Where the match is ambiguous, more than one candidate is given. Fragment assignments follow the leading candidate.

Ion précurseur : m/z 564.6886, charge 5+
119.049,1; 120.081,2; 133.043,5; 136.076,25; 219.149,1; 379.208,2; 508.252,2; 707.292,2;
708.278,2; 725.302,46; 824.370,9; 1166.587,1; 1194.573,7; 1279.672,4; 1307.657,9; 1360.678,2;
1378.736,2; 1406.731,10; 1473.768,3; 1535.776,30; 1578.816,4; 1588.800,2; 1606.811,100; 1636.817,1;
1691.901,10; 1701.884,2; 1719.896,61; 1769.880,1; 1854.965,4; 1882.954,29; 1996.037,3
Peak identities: y3 +RGF = 379.208 | y4 +E = 508.252 | y6 +C(+57.02)G = 725.302 | y7 +V = 824.370 | b10 = 1194.573 | b11 +L = 1307.657 | b12 +V = 1406.731 | b13 +E = 1535.776 | b14 +A = 1606.811 | b15 +L = 1719.896 | b16 +Y = 1882.954 | b17 +L = 1996.037 | y6-18 = 707.292 | y6-17 = 708.278 | b14-18 = 1588.800 | b15-18 = 1701.884 | a2 = 219.149 | a10 = 1166.587 | a11 = 1279.672 | a12 = 1378.736 | a14 = 1578.816 | a15 = 1691.901 | a16 = 1854.965 | immonium F = 120.081 | immonium C(cam) = 133.043 | immonium Y = 136.076
Top candidate: FVKQHLC(+57.02)GSHLVEALYLVC(+57.02)GERGF (confidence 90%)
PTMs: carbamidomethylation on C7 and carbamidomethylation on C19
Elemental formula: C127H195N35O34S2
Intensity explained: 98%
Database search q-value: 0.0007
Protein match: Insulin-2 (Ins2, P01326)
Location: 25-48
Taxon: Mus musculus

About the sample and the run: Species in the dataset: Homo sapiens and Mus musculus. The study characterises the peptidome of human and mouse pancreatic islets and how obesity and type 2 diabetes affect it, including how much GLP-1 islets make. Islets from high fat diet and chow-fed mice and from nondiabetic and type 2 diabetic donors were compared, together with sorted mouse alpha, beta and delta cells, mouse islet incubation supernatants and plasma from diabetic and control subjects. The samples were not digested with a protease. Recorded on Q Exactive.